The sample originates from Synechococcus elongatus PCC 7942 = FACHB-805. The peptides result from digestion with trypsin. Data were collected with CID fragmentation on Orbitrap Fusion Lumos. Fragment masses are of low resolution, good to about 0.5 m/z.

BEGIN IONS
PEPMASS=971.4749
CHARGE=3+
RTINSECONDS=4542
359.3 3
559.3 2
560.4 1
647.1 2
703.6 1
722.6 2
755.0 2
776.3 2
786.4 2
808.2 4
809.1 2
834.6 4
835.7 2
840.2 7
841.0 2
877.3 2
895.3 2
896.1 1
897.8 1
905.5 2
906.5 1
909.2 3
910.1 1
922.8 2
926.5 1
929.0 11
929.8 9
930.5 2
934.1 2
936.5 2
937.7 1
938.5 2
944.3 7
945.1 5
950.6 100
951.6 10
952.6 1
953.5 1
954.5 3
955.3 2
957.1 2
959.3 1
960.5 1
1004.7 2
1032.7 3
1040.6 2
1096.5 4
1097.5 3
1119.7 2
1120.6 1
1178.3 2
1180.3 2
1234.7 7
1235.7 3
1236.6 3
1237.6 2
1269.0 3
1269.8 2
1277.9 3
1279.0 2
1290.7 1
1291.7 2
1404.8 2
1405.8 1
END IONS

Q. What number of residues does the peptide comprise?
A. 25 residues.

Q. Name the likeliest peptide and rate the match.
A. [+229.1629]-EFNTIAVDDGIAM[+15.9949]GHGGM[+15.9949]LYSLPSR [0.99]

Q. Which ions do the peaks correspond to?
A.
559.3: y5
722.6: y6
834.6: b5
840.2: y16(2+)
905.5: b6
906.5: b6 iso1
909.2: b15(2+)
1004.7: b7
1119.7: b8
1120.6: b8 iso1
1234.7: b9
1235.7: b9 iso1
1290.7: y12

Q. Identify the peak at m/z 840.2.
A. mz=840.2; ion=y16(2+); description=the last 16 residues (GIAMGHGGMLYSLPSR), charge 2+

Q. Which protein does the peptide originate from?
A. Dihydroxy-acid dehydratase (ilvD, Q31QL1), residues 73 to 97.